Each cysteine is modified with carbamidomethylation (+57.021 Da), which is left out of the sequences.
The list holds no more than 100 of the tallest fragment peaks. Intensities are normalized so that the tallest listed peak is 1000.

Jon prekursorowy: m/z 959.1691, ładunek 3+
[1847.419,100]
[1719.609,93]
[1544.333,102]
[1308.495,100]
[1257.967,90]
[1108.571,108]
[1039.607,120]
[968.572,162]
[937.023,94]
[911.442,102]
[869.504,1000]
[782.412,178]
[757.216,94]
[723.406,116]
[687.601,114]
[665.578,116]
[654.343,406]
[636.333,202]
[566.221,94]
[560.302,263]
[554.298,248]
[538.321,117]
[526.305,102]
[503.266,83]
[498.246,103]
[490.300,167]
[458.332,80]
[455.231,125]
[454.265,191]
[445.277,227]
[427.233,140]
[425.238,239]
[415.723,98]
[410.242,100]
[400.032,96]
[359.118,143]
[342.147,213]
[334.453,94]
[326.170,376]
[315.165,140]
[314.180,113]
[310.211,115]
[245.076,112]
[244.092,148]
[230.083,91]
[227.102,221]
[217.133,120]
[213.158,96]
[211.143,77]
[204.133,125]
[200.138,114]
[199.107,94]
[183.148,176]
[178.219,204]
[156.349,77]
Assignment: EAKPEVPPM(+15.99)LVLDENGTAVPLVDLQGK
P(correct): 90%
Could also be: -
Modified residues: oxidation on M9; Intensity explained: 56%; Backbone bonds with an ion: 9 of 26; Protein's organism: Flavobacterium johnsoniae; Neutral mass: 2874.485 Da
Fragment matches:
m/z 204.133: y2
m/z 310.211: int. VPL
m/z 314.180: y3-H2O
m/z 315.165: y3-NH3
m/z 326.170: int. PEV
m/z 342.147: int. PPM(+15.99)
m/z 359.118: int. DEN
m/z 415.723: b8-H2O²⁺
m/z 425.238: int. PLVD
m/z 445.277: y4
m/z 454.265: int. KPEV
m/z 455.231: int. PPM(+15.99)L
m/z 498.246: b9²⁺
m/z 538.321: int. PLVDL
m/z 554.298: int. PPM(+15.99)LV
m/z 560.302: y5
m/z 636.333: b6-H2O
m/z 654.343: b6
m/z 869.504: y8
m/z 968.572: y9
m/z 1039.607: y10
m/z 1108.571: b10

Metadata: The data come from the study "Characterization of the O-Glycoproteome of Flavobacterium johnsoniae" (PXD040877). The origin of the sample is Flavobacterium johnsoniae UW101. Sample conditions: strain: UW101; material: soluble fraction; extract: SDS-PAGE gel bands, trypsin digest. For digestion, trypsin was used. These spectra were measured on Orbitrap Fusion Lumos.